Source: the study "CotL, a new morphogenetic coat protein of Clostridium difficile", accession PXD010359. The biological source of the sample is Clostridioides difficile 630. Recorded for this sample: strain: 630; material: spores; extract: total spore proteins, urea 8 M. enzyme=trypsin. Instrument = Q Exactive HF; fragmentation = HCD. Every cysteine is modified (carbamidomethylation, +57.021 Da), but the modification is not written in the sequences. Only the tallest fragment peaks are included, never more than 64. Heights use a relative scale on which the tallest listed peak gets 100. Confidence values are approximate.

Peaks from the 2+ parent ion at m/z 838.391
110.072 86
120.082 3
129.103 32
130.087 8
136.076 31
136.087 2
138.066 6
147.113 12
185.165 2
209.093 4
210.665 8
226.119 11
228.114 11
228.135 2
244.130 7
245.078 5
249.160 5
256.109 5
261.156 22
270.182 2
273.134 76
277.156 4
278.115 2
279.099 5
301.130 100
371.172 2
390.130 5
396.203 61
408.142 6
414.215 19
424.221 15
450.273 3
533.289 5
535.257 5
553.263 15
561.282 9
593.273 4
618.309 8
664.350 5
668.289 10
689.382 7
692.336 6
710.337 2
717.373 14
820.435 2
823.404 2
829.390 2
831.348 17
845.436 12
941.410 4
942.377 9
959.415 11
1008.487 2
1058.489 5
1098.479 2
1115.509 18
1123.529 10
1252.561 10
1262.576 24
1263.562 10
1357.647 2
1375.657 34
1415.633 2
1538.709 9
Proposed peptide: HYLFGVQYDEYNK
Confidence: 99%
Alternatives: n/a
Chemical formula: C79H106N18O23 | Theoretical neutral mass: 1674.7678 Da | Matched intensity: 90% | Backbone bonds with an ion: 12 of 12 | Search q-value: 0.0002 | From protein: Transmembrane protein (CD630_35220, Q181C2) | Residues: 359-371 | Species: Clostridioides difficile
Peak assignments: 110.072 Imm-H | 120.082 Imm-F | 129.103 y1-H2O | 130.087 y1-NH3 | 136.076 Imm-Y | 147.113 y1 | 228.135 internal-VQ | 244.130 y2-NH3 | 245.078 internal-DE | 249.160 internal-YL-CO | 261.156 y2 | 273.134 a2 | 277.156 internal-YL | 278.115 internal-YN | 279.099 internal-YD | 301.130 b2 | 390.130 internal-YDE-H2O | 396.203 b3-H2O | 408.142 internal-YDE | 414.215 b3 | 424.221 y3 | 533.289 a4 | 535.257 y4-H2O | 553.263 y4 | 561.282 b4 | 618.309 b5 | 668.289 y5 | 689.382 a6 | 717.373 b6 | 829.390 parent-H2O²⁺ | 831.348 y6 | 845.436 b7 | 941.410 y7-H2O | 942.377 y7-NH3 | 959.415 y7 | 1008.487 b8 | 1058.489 y8 | 1098.479 y9-NH3 | 1115.509 y9 | 1123.529 b9 | 1252.561 b10 | 1262.576 y10 | 1357.647 y11-H2O | 1375.657 y11 | 1415.633 b11 | 1538.709 y12